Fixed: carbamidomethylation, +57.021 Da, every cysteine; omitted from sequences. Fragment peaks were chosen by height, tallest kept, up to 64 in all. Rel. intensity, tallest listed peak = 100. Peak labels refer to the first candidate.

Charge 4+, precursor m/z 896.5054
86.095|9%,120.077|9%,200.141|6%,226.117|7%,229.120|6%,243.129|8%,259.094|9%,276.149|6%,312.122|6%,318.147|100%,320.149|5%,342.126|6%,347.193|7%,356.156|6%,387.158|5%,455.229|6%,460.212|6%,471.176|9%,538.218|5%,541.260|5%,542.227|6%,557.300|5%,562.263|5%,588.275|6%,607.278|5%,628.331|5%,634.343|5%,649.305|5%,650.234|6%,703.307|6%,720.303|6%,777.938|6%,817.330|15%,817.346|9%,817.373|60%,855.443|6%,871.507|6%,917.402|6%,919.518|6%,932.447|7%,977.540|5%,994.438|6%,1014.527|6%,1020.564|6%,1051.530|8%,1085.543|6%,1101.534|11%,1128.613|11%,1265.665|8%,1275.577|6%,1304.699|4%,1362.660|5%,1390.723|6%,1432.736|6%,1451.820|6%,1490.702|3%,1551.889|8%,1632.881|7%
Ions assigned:
m/z 1128.613: b11
m/z 86.095: imm. L/I
m/z 120.077: b2-17^2
m/z 1632.881: b15
m/z 777.938: y15^2
m/z 919.518: y18^2
m/z 1390.723: b13
Top candidate: RVQEVTASLSGVYELILVAATDGTLAADVRPLVR
How sure: 0.60
Observed mass: 3581.992 Da

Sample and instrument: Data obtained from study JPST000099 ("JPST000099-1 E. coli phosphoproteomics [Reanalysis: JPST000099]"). Taxonomy: Escherichia coli. Sample conditions: extract: phosphopeptide enrichment. Cleaved with trypsin. Run on TripleTOF 5600.